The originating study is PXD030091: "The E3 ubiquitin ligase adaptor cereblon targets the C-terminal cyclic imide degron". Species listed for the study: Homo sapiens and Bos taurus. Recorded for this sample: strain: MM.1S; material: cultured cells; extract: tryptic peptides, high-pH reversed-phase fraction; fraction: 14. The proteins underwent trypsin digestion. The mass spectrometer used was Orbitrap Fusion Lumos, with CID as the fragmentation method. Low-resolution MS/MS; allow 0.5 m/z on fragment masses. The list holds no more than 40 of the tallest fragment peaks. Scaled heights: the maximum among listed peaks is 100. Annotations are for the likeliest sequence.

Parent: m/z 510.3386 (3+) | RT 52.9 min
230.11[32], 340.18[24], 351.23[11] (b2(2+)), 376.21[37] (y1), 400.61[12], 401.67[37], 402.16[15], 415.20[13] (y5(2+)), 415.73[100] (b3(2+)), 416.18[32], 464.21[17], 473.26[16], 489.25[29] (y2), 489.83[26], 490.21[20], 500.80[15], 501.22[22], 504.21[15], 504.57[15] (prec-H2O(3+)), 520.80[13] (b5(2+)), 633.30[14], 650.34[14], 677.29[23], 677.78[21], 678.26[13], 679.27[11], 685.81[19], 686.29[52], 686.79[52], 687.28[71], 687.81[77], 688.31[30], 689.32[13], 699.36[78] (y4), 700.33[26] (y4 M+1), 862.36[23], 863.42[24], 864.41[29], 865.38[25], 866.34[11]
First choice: [+229.1629]-K[+229.1629]NELPLK[+229.1629]
Estimated probability: 85%
Alternatives: something else (15%)
Modified residues: a TMT 6/10/11-plex tag on the N-terminus, a TMT 6/10/11-plex tag on K1 and a TMT 6/10/11-plex tag on K7
Calculated monoisotopic mass: 1527.9957 Da
Matched intensity: 29%
Cleavages seen: 4 of 6
Source protein: Zinc finger protein 608 (ZNF608, F1N312)
Location: 1128-1134
Observed mass: 1527.994 Da